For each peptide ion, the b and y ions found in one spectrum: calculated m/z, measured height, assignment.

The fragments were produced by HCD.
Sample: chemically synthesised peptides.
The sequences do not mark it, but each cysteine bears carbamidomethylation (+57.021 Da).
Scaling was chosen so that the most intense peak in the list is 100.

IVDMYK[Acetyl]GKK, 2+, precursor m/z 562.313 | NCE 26
(147.113,5%) [y1]
(213.160,28%) [b2]
(328.187,13%) [b3]
(332.229,4%) [y3]
(398.723,3%) [y6 2+]
(456.236,20%) [y7 2+]
(459.227,1%) [b4]
(502.335,5%) [y4]
(505.771,26%) [y8 2+]
(665.398,11%) [y5]
(792.396,2%) [b6]
(796.439,14%) [y6]
(911.466,100%) [y7]
(977.512,2%) [b8]
(1010.534,16%) [y8]

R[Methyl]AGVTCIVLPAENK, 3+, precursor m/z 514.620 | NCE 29
(147.113,3%) [y1]
(250.153,3%) [b5 2+]
(261.156,13%) [y2]
(279.648,15%) [y5 2+]
(299.183,1%) [b3]
(330.168,6%) [b6 2+]
(336.190,6%) [y6 2+]
(386.710,12%) [b7 2+]
(390.198,5%) [y3]
(398.251,8%) [b4]
(436.245,5%) [b8 2+]
(461.235,8%) [y4]
(499.299,10%) [b5]
(558.288,100%) [y5]
(659.329,55%) [b6]
(671.372,43%) [y6]
(770.441,30%) [y7]
(772.413,53%) [b7]
(871.482,30%) [b8]
(883.525,6%) [y8]
(984.566,4%) [b9]

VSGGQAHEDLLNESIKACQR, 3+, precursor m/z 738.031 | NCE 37
(175.119,14%) [y1]
(187.108,15%) [b2]
(301.151,3%) [b4]
(303.178,5%) [y2]
(331.674,17%) [y5 2+]
(388.216,6%) [y6 2+]
(429.209,3%) [b5]
(431.732,14%) [y7 2+]
(441.191,3%) [b9 2+]
(463.208,23%) [y3]
(496.253,5%) [y8 2+]
(500.246,2%) [b6]
(534.245,92%) [y4]
(553.275,11%) [y9 2+]
(554.275,2%) [b11 2+]
(609.817,6%) [y10 2+]
(611.297,3%) [b12 2+]
(637.305,9%) [b7]
(662.340,100%) [y5]
(666.359,3%) [y11 2+]
(675.818,2%) [b13 2+]
(723.872,5%) [y12 2+]
(766.348,7%) [b8]
(775.424,32%) [y6]
(788.393,13%) [y13 2+]
(856.923,19%) [y14 2+]
(862.456,53%) [y7]
(881.375,22%) [b9]
(892.441,10%) [y15 2+]
(956.471,2%) [y16 2+]
(984.981,2%) [y17 2+]
(991.499,27%) [y8]
(994.459,29%) [b10]
(1013.492,8%) [y18 2+]
(1057.008,8%) [y19 2+]
(1105.542,38%) [y9]
(1107.543,18%) [b11]
(1218.626,14%) [y10]
(1221.586,5%) [b12]
(1331.710,7%) [y11]
(1350.628,2%) [b13]
(1437.661,3%) [b14]
(1446.737,9%) [y12]
(1575.780,6%) [y13]

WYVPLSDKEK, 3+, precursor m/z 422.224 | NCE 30
(147.113,19%) [y1]
(202.629,3%) [y3 2+]
(303.658,11%) [y5 2+]
(350.150,27%) [b2]
(404.250,18%) [y3]
(408.727,70%) [y7 2+]
(449.218,17%) [b3]
(458.261,7%) [y8 2+]
(519.277,23%) [y4]
(546.271,8%) [b4]
(606.309,100%) [y5]
(719.393,21%) [y6]
(816.446,52%) [y7]

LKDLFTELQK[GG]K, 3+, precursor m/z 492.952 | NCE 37
(147.113,18%) [y1]
(242.186,20%) [b2]
(315.700,4%) [y4 2+]
(357.213,42%) [b3]
(359.710,4%) [b6 2+]
(389.251,100%) [y2]
(470.297,16%) [b4]
(504.280,22%) [y7 2+]
(517.309,38%) [y3]
(617.366,17%) [b5]
(630.393,71%) [y4]
(682.383,9%) [y10 2+]
(718.413,9%) [b6]
(759.436,30%) [y5]
(847.456,15%) [b7]
(860.484,20%) [y6]
(1007.552,8%) [y7]
(1120.636,2%) [y8]

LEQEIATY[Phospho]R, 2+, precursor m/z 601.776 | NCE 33
(175.119,34%) [y1]
(243.134,27%) [b2]
(352.162,5%) [y5 2+]
(371.193,21%) [b3]
(418.149,12%) [y2]
(480.713,5%) [y7 2+]
(500.235,17%) [b4]
(519.196,37%) [y3]
(590.233,100%) [y4]
(703.317,64%) [y5]
(832.360,33%) [y6]
(960.419,7%) [y7]
(1089.461,3%) [y8]

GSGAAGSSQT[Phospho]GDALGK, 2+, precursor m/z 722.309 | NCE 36
(145.061,18%) [b2]
(147.113,36%) [y1]
(202.082,18%) [b3]
(204.134,100%) [y2]
(273.119,47%) [b4]
(317.218,25%) [y3]
(344.156,21%) [b5]
(388.255,52%) [y4]
(560.304,60%) [y6]
(956.408,20%) [y9]
(1100.462,21%) [y11]
(1171.499,15%) [y12]

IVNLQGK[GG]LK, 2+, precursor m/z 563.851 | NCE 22
(147.113,10%) [y1]
(213.160,46%) [b2]
(260.197,5%) [y2]
(327.203,26%) [b3]
(440.287,13%) [b4]
(457.775,49%) [y7 2+]
(502.335,6%) [y3]
(507.309,25%) [y8 2+]
(559.356,44%) [y4]
(568.345,13%) [b5]
(687.415,41%) [y5]
(800.499,22%) [y6]
(867.505,4%) [b7]
(914.542,100%) [y7]
(980.589,10%) [b8]
(1013.610,8%) [y8]